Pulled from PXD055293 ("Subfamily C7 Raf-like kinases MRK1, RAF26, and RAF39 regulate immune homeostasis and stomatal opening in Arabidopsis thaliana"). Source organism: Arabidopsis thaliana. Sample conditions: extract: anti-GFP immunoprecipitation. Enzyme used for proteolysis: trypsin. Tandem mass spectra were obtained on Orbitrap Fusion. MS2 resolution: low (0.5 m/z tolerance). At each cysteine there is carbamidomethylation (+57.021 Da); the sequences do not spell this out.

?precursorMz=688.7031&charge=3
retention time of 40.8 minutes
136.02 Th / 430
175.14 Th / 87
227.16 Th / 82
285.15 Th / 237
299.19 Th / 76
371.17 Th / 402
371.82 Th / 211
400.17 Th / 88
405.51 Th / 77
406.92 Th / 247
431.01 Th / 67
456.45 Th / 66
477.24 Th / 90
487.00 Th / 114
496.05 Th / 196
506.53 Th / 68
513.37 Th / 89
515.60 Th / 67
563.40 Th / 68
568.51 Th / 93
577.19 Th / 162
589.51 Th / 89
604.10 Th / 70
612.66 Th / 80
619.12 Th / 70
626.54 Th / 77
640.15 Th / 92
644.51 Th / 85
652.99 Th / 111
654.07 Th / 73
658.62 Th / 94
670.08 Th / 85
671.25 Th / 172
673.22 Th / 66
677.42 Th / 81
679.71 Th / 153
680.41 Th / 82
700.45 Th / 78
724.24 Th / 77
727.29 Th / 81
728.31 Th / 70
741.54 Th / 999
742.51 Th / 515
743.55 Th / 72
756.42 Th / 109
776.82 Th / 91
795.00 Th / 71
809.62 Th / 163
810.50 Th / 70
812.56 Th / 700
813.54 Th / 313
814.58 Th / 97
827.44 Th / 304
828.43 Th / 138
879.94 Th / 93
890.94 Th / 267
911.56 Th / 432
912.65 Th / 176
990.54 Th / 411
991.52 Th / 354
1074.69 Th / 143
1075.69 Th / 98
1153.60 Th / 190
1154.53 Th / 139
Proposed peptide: FHDIVGSAYYVAPEVLKR
Posterior probability: 99%
Modified residues: none
Calculated mass: 2063.0840 Da
Precursor mass error: +1.7 ppm
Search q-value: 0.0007
Observed mass: 2063.087 Da
Residues the ladder does not order: F1-H2, G6-S7, V15-K17
Peak annotations: {"immonium Y": 136.02, "y1": 175.14, "b2": 285.15, "y6++": 371.17, "b3": 400.17, "y7++": 406.92, "y8++": 456.45, "b9-H2O++": 487.00, "b9++": 496.05, "b4": 513.37, "y4": 515.60, "b10-H2O++": 568.51, "b10++": 577.19, "y5-H2O": 626.54, "y5": 644.51, "y13++": 727.29, "y6": 741.54, "y6 isotope": 742.51, "b7": 756.42, "y14++": 776.82, "y7": 812.56, "y7 isotope": 813.54, "b8": 827.44, "b8 isotope": 828.43, "y16++": 890.94, "y8": 911.56, "y8 isotope": 912.65, "b9": 990.54, "y9": 1074.69, "y9 isotope": 1075.69, "b10": 1153.60, "b10 isotope": 1154.53}